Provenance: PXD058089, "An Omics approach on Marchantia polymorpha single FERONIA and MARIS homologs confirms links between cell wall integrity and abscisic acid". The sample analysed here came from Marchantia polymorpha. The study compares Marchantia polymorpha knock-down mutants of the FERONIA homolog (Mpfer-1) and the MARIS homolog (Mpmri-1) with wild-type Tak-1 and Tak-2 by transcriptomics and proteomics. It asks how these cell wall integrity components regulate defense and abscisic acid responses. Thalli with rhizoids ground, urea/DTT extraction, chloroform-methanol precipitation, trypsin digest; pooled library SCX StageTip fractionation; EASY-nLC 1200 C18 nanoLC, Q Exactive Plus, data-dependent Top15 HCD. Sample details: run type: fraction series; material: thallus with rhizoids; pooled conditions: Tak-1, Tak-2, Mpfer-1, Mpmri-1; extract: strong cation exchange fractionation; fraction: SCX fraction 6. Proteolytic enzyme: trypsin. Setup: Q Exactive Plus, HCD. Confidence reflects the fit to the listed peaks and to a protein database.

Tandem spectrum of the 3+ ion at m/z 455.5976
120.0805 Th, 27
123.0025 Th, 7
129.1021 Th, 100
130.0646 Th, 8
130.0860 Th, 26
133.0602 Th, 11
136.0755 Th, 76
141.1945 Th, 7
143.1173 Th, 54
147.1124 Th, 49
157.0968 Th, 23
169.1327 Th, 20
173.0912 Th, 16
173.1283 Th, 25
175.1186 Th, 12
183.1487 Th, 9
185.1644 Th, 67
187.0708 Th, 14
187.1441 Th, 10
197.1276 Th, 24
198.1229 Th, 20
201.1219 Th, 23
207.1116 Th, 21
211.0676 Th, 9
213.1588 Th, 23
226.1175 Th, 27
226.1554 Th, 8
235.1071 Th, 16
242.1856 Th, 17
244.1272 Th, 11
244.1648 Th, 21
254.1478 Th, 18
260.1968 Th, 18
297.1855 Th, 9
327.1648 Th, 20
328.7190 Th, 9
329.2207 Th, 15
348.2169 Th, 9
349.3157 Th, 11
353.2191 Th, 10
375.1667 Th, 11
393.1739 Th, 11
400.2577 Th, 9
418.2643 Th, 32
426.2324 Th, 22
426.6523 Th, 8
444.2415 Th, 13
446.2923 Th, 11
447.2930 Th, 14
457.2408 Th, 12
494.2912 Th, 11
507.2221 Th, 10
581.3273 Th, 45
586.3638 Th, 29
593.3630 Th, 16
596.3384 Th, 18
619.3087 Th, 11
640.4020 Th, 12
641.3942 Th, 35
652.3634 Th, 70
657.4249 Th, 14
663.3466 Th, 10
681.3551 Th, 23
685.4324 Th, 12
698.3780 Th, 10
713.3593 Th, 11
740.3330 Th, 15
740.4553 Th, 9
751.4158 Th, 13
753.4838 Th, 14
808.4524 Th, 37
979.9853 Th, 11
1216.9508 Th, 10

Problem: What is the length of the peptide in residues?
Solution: The peptide has 14 residues.

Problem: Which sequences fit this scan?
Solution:
1. VTAATIGVAYGTIK (99%)

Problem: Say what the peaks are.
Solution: 129.1021 -> y1-18, 130.0860 -> y1-17, 136.0755 -> imm Y, 147.1124 -> y1, 173.1283 -> a2, 201.1219 -> b2, 226.1175 -> TAA-18 internal, 242.1856 -> y2-18, 244.1272 -> TAA internal, 244.1648 -> a3, 254.1478 -> b3-18, 260.1968 -> y2, 393.1739 -> AYGT internal, 400.2577 -> y4-18, 418.2643 -> y4, 426.2324 -> b5-18, 444.2415 -> b5, 581.3273 -> y5, 596.3384 -> b7-18, 652.3634 -> y6, 808.4524 -> y8